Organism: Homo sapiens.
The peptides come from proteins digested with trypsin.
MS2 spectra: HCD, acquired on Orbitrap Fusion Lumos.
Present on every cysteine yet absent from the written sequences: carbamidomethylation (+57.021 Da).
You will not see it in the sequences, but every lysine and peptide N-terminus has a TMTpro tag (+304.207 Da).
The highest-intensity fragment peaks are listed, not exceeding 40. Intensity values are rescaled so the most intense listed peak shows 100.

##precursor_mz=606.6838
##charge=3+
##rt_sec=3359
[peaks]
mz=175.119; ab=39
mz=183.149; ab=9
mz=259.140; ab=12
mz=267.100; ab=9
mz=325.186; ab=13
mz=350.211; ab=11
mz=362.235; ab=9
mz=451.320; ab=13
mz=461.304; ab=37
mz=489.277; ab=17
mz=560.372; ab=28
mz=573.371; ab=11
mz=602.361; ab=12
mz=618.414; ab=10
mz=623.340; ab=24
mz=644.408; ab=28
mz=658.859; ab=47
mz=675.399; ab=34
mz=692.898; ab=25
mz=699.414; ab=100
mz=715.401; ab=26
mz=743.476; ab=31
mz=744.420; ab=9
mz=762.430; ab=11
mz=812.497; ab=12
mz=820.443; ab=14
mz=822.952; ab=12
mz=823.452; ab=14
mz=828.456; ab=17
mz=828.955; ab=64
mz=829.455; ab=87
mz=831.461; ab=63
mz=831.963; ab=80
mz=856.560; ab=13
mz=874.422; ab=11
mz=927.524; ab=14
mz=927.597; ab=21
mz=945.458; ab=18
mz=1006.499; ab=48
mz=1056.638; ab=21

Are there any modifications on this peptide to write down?
No, none to report.

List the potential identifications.
EGDREAIVAALLTR (0.99)

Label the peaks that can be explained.
658.859 b10 2+, 175.119 y1, 743.476 y7, 644.408 y6, 715.401 b11 2+, 692.898 y13 2+, 623.340 b9 2+, 1056.638 y10, 927.597 y9, 945.458 b6-NH3, 856.560 y8, 259.140 y2-NH3, 874.422 b5-NH3, 573.371 y5

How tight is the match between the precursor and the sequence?
Calculated m/z: 606.6850; error: -2.0 ppm.

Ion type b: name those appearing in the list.
b9, b10 and b11.